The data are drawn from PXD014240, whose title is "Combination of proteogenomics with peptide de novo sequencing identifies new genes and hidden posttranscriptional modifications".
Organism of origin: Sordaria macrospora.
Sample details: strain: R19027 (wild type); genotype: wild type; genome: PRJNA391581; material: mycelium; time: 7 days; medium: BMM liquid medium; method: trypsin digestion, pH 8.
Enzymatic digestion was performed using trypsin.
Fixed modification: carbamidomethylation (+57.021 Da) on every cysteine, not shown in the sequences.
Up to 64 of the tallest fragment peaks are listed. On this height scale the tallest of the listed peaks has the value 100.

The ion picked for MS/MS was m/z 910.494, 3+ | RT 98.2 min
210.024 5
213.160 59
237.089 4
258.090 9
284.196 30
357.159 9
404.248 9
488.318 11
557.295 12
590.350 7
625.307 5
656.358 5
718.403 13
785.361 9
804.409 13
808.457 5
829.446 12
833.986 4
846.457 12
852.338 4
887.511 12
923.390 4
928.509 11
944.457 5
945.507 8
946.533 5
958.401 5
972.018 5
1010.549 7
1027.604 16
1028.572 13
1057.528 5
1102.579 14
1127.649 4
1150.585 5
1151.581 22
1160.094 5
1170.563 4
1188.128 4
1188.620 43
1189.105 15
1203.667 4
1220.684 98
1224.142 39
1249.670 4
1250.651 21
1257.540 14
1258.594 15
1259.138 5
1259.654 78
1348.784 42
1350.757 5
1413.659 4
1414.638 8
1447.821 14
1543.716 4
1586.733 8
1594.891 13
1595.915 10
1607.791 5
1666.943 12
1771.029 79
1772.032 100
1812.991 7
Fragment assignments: 213.160 is b2, 284.196 is b3, 404.248 is y4, 590.350 is y6, 808.457 is y8, 1010.549 is y10, 1028.572 is y19^2, 1150.585 is y21-18^2, 1188.128 is y22^2, 1203.667 is y12-17, 1220.684 is y12, 1250.651 is y24-17^2, 1259.138 is y24^2, 1348.784 is y13, 1594.891 is y15, 1812.991 is y17
Peptide candidates: {"VIAAGDFNEFAFVKPLTTFASVSGLK": "90%"}
Theoretical neutral mass: 2728.4476 Da
Bonds covered: 12 of 25
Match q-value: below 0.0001
Protein match: Endonuclease/exonuclease/phosphatase domain-containing protein (SMACR_09308, A0A8S8ZQK6)
Protein positions: 520-545
Protein's organism: Sordaria macrospora
Residues the ladder does not order: V1-I2, G5-F7, N8-E9, F10-A11, F12-V13, P15-L16, F19-A20, S21-V22, S23-K26